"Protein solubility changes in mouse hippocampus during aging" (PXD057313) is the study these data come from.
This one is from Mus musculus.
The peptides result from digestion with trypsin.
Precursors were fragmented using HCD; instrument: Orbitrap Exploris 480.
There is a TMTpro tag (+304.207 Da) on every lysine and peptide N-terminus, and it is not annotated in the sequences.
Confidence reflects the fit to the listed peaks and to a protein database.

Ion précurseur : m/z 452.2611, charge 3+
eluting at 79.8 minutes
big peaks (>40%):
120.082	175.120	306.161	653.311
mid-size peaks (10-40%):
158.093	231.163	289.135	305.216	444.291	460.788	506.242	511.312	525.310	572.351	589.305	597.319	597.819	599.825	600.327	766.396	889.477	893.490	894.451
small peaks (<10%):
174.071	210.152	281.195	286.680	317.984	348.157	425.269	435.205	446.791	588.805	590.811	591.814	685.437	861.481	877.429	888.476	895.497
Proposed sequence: RQLFAEMR
Match probability: 0.99
Formula: C53[13C]7H100N16[15N]2O15S; Precursor error: +7.6 ppm; Backbone bonds with an ion: 7 of 7; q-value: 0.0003; Protein match: Dystrobrevin alpha (Dtna, Q9D2N4); Position in protein: 16-23; Protein's organism: Mus musculus; Measured neutral mass: 1353.761 Da; Stretches of unproven order: none
Interpreted peaks:
y(2) 306.16
y(1) 175.12
y(5) 653.31
imm. F 120.08
y(4) 506.24
b(6)++ 525.31
y(7) 894.45
y(6) 766.40
y(1)-NH3 158.09
b(2)-NH3 572.35
y(2)-NH3 289.14
b(1)++ 231.16
b(5)++ 460.79
intact tag 305.22
b(2)-NH3++ 286.68
y(3) 435.21
b(3)-NH3 685.44
int. FAE 348.16
y(7)-NH3 877.43
b(4)++ 425.27